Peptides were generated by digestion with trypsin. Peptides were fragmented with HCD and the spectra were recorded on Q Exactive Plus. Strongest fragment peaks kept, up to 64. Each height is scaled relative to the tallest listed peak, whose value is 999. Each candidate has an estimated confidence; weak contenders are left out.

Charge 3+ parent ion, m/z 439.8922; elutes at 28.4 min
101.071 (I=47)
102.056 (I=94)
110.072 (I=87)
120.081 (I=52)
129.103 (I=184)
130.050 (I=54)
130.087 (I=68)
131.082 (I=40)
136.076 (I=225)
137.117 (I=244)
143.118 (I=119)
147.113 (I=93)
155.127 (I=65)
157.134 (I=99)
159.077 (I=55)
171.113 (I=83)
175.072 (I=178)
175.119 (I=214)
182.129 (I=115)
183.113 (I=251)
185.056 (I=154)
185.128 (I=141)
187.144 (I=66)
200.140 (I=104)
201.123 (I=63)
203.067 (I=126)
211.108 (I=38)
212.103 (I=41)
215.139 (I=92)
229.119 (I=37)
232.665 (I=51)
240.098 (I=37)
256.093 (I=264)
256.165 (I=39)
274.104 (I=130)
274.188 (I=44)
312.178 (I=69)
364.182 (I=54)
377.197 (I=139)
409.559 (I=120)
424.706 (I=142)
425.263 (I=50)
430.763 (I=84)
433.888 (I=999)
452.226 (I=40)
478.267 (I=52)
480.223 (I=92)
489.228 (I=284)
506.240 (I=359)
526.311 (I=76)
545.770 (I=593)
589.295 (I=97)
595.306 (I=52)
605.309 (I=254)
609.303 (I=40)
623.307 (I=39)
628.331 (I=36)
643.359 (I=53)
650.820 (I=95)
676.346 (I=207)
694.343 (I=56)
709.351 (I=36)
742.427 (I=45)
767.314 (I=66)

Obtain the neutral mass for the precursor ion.
1316.655 Da; that is (m/z − 1.00728) times 3.

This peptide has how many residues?
A total of 10 residues.

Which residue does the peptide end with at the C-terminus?
Arginine [R].

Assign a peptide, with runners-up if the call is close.
QVLEREEMQR - 99%

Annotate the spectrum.
101.071 [a1], 102.056 [immonium E], 175.119 [y1], 200.140 [a2], 211.108 [b2-17], 364.182 [y8^3+], 424.706 [y6^2+], 433.888 [precursor-18^3+], 480.223 [y7-18^2+], 489.228 [y7^2+], 545.770 [y8^2+], 595.306 [y9^2+]